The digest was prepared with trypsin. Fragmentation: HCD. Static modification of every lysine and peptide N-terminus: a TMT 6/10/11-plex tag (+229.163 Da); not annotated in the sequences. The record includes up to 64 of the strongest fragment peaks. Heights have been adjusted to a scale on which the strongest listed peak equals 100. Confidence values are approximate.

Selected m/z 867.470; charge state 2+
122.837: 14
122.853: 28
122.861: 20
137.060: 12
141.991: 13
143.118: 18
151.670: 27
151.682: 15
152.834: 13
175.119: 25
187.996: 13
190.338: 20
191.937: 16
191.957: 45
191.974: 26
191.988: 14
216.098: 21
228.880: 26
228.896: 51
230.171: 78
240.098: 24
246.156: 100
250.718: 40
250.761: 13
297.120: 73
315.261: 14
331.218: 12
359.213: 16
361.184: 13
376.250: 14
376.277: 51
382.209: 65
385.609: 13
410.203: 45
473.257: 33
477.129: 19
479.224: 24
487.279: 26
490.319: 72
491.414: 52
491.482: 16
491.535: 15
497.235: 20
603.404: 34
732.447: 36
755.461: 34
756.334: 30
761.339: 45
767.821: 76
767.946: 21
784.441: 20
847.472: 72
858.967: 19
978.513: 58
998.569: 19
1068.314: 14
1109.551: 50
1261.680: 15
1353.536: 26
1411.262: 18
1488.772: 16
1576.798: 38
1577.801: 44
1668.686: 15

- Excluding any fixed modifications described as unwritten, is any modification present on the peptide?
  Yes, the peptide is modified: deamidation on N11.

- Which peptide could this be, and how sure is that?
  ENPTILTIFDN(+0.98)AR
Confidence: 0.99
Other possibilities: none

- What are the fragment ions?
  {"y1": 175.119, "cleaved tag": 230.171, "y2": 246.156, "a1": 331.218, "b1": 359.213, "y3": 361.184, "y7-18^2": 410.203, "b2": 473.257, "b5": 784.441, "b7": 998.569, "y11": 1261.680, "b11": 1488.772}

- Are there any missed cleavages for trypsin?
  It has none.

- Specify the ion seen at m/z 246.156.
  The ion observed at m/z 246.156 is y2. It represents the last 2 residues (AR), charge 1+.